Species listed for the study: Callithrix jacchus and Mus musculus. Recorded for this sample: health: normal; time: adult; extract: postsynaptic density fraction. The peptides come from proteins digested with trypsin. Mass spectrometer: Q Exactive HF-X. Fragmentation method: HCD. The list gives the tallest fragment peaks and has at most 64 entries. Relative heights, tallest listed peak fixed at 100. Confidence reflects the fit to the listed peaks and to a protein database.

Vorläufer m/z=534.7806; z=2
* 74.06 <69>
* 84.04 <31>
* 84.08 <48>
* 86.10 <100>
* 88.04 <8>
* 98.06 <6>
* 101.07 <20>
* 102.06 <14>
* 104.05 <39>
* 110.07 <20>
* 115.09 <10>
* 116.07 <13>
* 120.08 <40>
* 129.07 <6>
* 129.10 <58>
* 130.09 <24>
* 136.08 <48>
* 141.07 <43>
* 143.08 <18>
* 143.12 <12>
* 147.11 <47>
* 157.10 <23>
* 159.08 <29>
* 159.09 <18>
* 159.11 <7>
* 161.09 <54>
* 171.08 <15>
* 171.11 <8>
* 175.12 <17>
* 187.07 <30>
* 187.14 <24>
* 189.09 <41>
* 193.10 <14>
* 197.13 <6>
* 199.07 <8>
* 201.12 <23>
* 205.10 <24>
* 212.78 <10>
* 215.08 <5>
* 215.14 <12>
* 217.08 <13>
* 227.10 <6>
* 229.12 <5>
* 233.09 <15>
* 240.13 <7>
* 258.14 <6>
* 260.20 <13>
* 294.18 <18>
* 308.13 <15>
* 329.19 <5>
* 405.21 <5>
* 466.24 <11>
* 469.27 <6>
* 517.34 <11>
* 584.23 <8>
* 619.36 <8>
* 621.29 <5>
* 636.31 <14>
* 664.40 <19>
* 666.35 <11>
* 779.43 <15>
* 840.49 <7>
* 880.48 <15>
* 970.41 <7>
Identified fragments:
147.11  y1+
260.20  y2+
517.34  y5+
664.40  y6+
779.43  y7+
880.48  y8+
189.09  b2+
129.10  y1-H2O+
130.09  y1-NH3+
171.08  b2-H2O+
74.06  a1+
161.09  a2+
240.13  int(SAV-H2O)
258.14  int(SAV)
405.21  int(FSAV)
84.08  imm. K-NH3
86.10  imm. L/I
88.04  imm. D
120.08  imm. F
Putative IDs:
1) TSTDFSAVIK - confident, 99%
Modified residues: none | Monoisotopic mass: 1067.5499 Da | Precursor mass error: -3.0 ppm | Backbone bonds with an ion: 6 of 9 | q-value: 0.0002 | Source protein: Ankyrin-2 isoform 1 (ANK2, U3FYB0) | Location: 2143-2152 | Protein's organism: Callithrix jacchus | Observed mass: 1067.547 Da | Stretches of unproven order: T1-S2, S6-V8